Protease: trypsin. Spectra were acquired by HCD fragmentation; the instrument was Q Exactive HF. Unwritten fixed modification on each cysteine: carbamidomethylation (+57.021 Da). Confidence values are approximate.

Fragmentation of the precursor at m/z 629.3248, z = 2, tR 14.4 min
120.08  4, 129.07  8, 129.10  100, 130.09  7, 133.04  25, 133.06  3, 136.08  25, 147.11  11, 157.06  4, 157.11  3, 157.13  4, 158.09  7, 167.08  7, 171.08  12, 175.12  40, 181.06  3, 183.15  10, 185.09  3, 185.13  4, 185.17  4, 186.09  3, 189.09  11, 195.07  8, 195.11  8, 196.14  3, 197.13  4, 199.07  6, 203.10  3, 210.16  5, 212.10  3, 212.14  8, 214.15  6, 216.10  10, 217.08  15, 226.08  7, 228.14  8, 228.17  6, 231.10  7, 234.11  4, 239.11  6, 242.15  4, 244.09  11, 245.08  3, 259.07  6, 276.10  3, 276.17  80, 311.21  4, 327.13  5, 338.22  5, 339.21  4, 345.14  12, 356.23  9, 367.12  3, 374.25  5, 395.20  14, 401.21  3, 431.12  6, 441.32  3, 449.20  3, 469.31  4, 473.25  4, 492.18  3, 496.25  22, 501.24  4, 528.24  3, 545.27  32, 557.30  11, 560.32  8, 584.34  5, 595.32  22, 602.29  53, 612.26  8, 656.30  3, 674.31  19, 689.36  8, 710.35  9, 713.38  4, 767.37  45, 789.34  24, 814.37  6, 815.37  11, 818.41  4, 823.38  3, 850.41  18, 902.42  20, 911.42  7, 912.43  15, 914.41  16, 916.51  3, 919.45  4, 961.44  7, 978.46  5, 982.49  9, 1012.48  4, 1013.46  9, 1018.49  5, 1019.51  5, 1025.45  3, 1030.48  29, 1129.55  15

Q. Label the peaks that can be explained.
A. 175.12 y1 +R | 276.17 y2 +T | 545.27 y5 +PGD | 674.31 y6 +E | 789.34 y7 +D | 902.42 y8 +I | 1030.48 y9 +Q | 1129.55 y10 +V | 228.17 b2 +KV | 356.23 b3 +Q | 469.31 b4 +I | 584.34 b5 +D | 713.38 b6 +E | 982.49 b9 +PGD | 157.11 y1-H2O | 158.09 y1-NH3 | 528.24 y5-NH3 | 656.30 y6-H2O | 1012.48 y9-H2O | 1013.46 y9-NH3 | 210.16 b2-H2O | 338.22 b3-H2O | 339.21 b3-NH3 | 441.32 a4

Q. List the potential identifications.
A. KVQIDEPGDTR
P(correct): 99%
Could also be: none

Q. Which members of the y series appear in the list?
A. y1, y2, y5, y6, y7, y8, y9 and y10.